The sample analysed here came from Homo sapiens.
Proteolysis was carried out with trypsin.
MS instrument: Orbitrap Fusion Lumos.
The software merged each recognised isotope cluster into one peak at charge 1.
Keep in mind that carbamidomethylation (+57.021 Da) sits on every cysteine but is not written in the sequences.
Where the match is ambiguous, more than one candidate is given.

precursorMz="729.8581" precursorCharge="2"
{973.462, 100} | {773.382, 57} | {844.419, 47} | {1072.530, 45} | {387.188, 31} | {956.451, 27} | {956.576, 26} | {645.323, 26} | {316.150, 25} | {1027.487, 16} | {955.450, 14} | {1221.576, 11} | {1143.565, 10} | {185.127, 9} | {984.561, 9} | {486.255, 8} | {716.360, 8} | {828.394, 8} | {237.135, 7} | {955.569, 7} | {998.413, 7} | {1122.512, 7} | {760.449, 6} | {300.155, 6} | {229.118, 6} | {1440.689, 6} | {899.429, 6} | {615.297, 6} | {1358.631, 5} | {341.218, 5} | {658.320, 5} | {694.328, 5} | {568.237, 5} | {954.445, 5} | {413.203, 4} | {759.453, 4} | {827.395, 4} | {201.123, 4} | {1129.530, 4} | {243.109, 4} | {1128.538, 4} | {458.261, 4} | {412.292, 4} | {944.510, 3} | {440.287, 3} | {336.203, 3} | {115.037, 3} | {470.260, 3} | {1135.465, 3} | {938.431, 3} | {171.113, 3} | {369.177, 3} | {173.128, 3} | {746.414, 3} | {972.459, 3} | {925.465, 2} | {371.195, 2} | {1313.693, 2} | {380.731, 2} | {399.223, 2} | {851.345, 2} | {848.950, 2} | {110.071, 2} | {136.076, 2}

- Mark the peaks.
  185.127 is y1, 645.323 is y5, 716.360 is y6, 773.382 is y7, 844.419 is y8, 973.462 is y9, 1072.530 is y10, 1143.565 is y11, 316.150 is b3, 387.188 is b4, 486.255 is b5, 615.297 is b6, 827.395 is y8-NH3, 955.450 is y9-H2O, 369.177 is b4-H2O, 458.261 is a5, 171.113 is int(AV), 201.123 is int(DL-CO), 229.118 is int(DL), 300.155 is int(DLA), 371.195 is int(AVEA), 399.223 is int(DLAV), 136.076 is Y immonium

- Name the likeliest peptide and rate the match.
  SDLAVEAGAPYAER(+10)
Confidence in the match: very strong, 98%
Not ruled out: -

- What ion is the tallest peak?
  The identity of the m/z 973.462 peak is y9: the last 9 residues (EAGAPYAER), charge 1+.

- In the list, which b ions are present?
  b3, b4, b5 and b6.